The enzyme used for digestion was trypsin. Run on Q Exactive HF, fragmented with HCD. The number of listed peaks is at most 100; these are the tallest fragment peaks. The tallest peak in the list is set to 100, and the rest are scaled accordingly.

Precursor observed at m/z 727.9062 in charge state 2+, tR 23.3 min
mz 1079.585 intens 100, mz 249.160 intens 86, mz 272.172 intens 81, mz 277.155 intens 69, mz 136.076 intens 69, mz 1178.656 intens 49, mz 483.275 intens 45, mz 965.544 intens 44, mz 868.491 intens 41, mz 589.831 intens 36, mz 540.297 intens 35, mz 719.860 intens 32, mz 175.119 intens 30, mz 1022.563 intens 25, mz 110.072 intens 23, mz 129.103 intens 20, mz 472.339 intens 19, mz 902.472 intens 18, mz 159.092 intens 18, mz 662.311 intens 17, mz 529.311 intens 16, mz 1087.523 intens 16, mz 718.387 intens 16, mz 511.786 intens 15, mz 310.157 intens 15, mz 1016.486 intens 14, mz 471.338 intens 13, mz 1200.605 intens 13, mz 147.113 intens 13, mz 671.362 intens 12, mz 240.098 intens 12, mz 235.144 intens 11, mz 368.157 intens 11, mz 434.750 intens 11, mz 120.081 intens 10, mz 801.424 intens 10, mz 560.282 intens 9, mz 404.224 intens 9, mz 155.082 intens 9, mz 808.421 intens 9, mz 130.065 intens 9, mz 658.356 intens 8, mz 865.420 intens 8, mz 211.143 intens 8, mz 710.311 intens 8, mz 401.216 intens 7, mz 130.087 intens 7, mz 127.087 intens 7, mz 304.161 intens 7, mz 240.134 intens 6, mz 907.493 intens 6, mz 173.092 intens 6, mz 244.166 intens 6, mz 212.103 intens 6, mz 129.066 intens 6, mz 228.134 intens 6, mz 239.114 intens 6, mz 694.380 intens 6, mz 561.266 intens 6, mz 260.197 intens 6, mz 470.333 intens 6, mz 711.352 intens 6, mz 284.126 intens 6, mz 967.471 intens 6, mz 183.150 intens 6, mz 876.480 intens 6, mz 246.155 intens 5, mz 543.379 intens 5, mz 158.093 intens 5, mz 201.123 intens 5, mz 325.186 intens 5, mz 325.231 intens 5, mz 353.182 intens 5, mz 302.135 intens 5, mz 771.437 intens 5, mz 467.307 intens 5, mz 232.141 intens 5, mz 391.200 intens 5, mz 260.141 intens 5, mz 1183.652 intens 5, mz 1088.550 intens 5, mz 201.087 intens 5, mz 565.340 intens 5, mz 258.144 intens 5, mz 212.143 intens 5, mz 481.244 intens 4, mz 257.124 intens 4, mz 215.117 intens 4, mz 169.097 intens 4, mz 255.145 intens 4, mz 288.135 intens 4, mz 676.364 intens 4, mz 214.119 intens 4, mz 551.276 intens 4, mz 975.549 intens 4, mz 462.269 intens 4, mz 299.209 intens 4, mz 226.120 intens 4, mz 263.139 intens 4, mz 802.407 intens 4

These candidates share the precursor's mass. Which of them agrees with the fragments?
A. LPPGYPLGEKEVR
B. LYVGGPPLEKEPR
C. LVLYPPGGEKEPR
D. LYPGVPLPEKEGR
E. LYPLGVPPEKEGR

Answer B: LYVGGPPLEKEPR. In terms of matched b and y ions, the counts are 3 for A, 18 for B, 7 for C, 6 for D and 6 for E.

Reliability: firm, 99%
Annotated peaks: 175.119: y1, 272.172: y2, 401.216: y3, 529.311: y4, 658.356: y5, 771.437: y6, 868.491: y7, 434.750: y7++, 965.544: y8, 483.275: y8++, 1022.563: y9, 511.786: y9++, 1079.585: y10, 540.297: y10++, 1178.656: y11, 589.831: y11++, 671.362: y12++, 277.155: b2, 158.093: y1-NH3, 255.145: y2-NH3, 249.160: a2, 127.087: int(GP-CO), 155.082: int(GP), 183.150: int(PL-CO), 211.143: int(PL), 212.103: int(GGP), 214.119: int(VGG), 235.144: int(YV-CO), 240.134: int(EK-H2O), 258.144: int(EK), 263.139: int(YV), 694.380: int(PPLEKE), 136.076: Y immonium